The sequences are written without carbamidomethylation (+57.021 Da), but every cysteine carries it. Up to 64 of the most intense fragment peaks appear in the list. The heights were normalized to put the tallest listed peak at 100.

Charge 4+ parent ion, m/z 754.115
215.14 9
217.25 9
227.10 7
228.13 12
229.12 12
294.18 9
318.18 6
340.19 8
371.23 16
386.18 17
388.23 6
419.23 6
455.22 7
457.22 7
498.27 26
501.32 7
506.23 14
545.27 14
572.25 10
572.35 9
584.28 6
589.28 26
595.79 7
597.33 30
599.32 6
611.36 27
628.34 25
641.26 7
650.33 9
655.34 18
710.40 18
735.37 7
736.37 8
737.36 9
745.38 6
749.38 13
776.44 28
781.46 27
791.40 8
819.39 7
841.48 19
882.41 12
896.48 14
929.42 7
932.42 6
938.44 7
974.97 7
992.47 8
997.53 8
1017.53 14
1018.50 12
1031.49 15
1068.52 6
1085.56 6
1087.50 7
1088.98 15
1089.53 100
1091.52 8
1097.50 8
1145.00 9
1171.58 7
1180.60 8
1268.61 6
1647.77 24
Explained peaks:
m/z 294.18: y2
m/z 498.27: y4
m/z 611.36: y5
m/z 781.46: y7
m/z 371.23: b3
m/z 597.33: b5
m/z 710.40: b6
m/z 1068.52: b9
m/z 1268.61: b11
Peptide matches:
* KIEPELQDDAEVHSHDSSTNGLIGFFK (probable, 90%)
Calculated mass: 3012.4465 Da | Cleavages seen: 9 of 26 | Measured neutral mass: 3012.431 Da

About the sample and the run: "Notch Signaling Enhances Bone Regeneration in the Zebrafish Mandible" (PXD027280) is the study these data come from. The biological source of the sample is Danio rerio. Experimental condition: material: regenerating mandible tissue. Digestion was done with trypsin. Spectra from Q Exactive HF. The peak lists were processed by MaxQuant, which moves fragments of known charge to their 1+ m/z.